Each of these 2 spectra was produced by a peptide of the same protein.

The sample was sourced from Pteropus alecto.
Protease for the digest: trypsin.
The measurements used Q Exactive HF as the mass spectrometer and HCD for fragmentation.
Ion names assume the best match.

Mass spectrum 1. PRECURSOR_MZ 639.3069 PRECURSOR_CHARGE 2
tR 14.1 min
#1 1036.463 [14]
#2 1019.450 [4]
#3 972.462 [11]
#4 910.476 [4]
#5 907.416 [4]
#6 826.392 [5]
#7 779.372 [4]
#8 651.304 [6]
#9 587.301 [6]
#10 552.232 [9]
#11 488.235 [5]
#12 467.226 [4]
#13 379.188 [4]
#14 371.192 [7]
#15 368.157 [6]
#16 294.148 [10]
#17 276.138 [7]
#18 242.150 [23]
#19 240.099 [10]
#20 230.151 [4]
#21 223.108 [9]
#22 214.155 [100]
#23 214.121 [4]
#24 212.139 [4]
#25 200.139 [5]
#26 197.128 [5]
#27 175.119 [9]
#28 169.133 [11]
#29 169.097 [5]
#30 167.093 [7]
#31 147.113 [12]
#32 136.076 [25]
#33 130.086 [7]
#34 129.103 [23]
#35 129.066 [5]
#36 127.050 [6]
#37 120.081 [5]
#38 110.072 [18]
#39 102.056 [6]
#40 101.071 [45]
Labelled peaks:
y1: 147.113
y2: 294.148
y4: 552.232
y5: 651.304
y7: 907.416
y8: 1036.463
b1: 129.066
b2: 242.150
b3: 371.192
y1-H2O: 129.103
y1-NH3: 130.086
y2-CH4SO: 230.151
y2-H2O: 276.138
y4-CH4SO: 488.235
y5-CH4SO: 587.301
y8-CH4SO: 972.462
a1: 101.071
a2: 214.155
imm(E): 102.056
Ranked matches:
* [Carbamidomethyl]-ALEQQVEEM[Oxidation]K	85%

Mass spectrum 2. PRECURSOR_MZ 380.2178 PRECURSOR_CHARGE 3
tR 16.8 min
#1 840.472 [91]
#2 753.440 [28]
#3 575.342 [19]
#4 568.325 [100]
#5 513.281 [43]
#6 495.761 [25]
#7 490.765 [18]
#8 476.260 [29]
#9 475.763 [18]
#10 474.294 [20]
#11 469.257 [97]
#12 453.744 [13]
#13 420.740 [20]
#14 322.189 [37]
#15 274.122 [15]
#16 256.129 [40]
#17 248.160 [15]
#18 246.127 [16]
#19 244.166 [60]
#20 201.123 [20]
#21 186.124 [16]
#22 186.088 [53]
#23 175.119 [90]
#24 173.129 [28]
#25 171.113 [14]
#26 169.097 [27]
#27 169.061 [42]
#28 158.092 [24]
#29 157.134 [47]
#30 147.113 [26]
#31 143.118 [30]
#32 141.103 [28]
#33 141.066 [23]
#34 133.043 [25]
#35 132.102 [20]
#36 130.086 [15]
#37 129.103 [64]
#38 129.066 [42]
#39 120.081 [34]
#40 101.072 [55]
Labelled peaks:
y1: 175.119
y2: 322.189
y3: 469.257
y4: 568.325
y5: 753.440
y6: 840.472
y6^2: 420.740
y8^2: 513.281
b2: 171.113
y1-NH3: 158.092
y7-H2O^2: 475.763
y7-NH3^2: 476.260
a2: 143.118
int(GQ): 186.088
imm(Q): 101.072
imm(F): 120.081
Ranked matches:
* IGQSK[Carbamidomethyl]VFFR	90%

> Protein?
Myosin-9 (PAL_GLEAN10015410, L5KG11).